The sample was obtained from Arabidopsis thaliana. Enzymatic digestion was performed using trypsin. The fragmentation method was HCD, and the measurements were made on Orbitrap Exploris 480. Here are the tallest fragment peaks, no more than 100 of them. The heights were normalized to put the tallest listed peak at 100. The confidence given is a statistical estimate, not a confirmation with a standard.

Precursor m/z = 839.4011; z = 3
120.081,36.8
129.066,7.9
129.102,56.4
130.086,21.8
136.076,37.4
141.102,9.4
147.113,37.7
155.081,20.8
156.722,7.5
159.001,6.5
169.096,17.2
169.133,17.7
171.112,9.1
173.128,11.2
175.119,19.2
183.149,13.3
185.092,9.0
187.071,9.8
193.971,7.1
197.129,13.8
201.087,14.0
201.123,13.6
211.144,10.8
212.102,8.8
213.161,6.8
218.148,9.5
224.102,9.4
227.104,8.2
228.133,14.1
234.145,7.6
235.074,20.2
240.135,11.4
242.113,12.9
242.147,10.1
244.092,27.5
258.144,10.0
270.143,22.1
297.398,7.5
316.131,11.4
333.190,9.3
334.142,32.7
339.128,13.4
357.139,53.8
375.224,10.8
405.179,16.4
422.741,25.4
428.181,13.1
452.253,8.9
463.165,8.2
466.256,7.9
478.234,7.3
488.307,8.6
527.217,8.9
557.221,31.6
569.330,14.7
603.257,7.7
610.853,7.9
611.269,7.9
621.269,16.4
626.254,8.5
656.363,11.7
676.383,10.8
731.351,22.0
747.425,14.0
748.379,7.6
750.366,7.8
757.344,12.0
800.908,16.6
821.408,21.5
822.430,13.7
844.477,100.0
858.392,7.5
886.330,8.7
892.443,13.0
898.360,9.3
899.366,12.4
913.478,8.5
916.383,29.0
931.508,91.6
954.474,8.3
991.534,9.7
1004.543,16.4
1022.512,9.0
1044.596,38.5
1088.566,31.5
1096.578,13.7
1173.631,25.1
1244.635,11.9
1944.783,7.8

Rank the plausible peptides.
{"M[Oxidation]SVASFYNPGSDAEISPATSLVEK": "confident, 99%"}

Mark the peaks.
120.08 is imm F, 129.10 is y(1)-H2O, 130.09 is y(1)-NH3, 136.08 is imm Y, 141.10 is int(PA-CO), 147.11 is y(1), 155.08 is int(PG), 169.10 is int(PA), 171.11 is int(VA), 173.13 is int(IS-CO), 185.09 is int(SP), 187.07 is int(DA), 201.09 is int(AE), 201.12 is int(IS), 212.10 is int(NP), 213.16 is int(LV), 224.10 is int(PGS-H2O), 235.07 is b(2), 242.11 is int(PGS), 258.14 is y(2)-H2O, 270.14 is b(3)-CH4SO, 316.13 is b(3)-H2O, 334.14 is b(3), 357.14 is int(PGSD), 375.22 is y(3), 405.18 is b(4), 422.74 is y(8)²⁺, 466.26 is y(9)²⁺, 488.31 is y(4), 557.22 is int(PGSDAE), 569.33 is int(PATSLV), 621.27 is b(6)-H2O, 676.38 is y(6), 747.43 is y(7), 800.91 is y(16)²⁺, 844.48 is y(8), 899.37 is b(8)-NH3, 916.38 is b(8), 931.51 is y(9), 1044.60 is y(10), 1173.63 is y(11)

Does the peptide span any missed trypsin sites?
Missed cleavages: none.